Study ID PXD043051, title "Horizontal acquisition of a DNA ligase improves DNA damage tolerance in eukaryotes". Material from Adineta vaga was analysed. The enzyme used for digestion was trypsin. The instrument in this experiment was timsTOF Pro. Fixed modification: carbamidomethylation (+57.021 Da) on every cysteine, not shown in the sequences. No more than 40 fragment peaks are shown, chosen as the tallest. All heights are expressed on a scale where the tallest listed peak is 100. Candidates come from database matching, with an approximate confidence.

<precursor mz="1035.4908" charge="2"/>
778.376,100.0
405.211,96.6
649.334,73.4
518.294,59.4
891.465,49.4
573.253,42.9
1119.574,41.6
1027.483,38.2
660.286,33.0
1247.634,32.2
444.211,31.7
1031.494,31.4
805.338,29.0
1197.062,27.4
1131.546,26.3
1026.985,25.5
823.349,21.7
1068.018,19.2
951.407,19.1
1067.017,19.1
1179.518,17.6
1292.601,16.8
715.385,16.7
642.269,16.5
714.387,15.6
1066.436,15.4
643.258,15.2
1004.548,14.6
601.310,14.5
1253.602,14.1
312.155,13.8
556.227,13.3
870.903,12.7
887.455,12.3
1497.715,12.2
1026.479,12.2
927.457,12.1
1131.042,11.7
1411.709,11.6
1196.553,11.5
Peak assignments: y3 +ETR at 405.211; y4 +I at 518.294; y5 +M at 649.334; y6 +E at 778.376; y7 +L at 891.465; y8 +L at 1004.548; y9 +D at 1119.574; y10 +Q at 1247.634; y14(2+) at 870.903; y15(2+) +L at 927.457; b4 at 444.211; b5 +E at 573.253; b6 +S at 660.286; b7 +Y at 823.349; b8 +Q at 951.407; b9 +D at 1066.436; b10 +L at 1179.518; b11 +L at 1292.601; b3-18 at 312.155; b5-17 at 556.227; b6-18 at 642.269; b6-17 at 643.258; b7-18 at 805.338; p-18(2+) at 1026.479; p-17(2+) at 1026.985; p-17(2+)+i at 1027.483
Match: DTLNESYQDLLEMIETR (confident)
Molecular formula: C87H140N22O34S
Error: +2.3 ppm
Matched intensity: 78%
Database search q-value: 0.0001
Residues whose order the peaks leave open: D1-T2, E15-R17